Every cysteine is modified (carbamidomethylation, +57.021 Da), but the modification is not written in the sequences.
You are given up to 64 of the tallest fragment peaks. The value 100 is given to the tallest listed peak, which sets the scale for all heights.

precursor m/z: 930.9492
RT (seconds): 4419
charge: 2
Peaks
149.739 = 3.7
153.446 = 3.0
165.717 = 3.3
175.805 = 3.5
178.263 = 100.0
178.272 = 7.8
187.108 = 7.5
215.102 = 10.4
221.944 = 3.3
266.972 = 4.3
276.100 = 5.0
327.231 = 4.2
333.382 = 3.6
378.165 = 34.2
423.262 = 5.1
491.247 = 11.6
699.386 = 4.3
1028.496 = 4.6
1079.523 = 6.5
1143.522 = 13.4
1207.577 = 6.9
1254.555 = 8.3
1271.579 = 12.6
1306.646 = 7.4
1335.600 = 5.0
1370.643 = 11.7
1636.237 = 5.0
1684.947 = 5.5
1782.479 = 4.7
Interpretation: DVYIVQDLM[Oxidation]ETDLYK
ID confidence: almost certain, 99%
Modified residues: oxidation on M9
Formula: C83H129N17O29S
Calculated mass: 1859.8863 Da
Explained intensity: 46%
Cleavages seen: 7 of 14
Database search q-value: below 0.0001
Measured neutral mass: 1859.884 Da
Explained peaks:
* 378.165 = b3
* 1143.522 = y9
* 1271.579 = y10
* 1370.643 = y11
* 491.247 = b4
* 215.102 = b2
* 1254.555 = y10-NH3
* 187.108 = a2
* 1306.646 = y11-CH4SO
* 1207.577 = y10-CH4SO
* 1079.523 = y9-CH4SO
* 423.262 = y3
* 1028.496 = y8

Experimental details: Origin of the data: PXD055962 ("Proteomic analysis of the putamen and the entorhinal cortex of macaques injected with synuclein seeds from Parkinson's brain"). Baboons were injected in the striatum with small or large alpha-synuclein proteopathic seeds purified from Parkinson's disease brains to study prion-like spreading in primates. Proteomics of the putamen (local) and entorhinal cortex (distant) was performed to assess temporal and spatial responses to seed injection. Conditions of this sample: organism: Papio (baboon). The digestion used trypsin. Acquired on Orbitrap Fusion Lumos with HCD.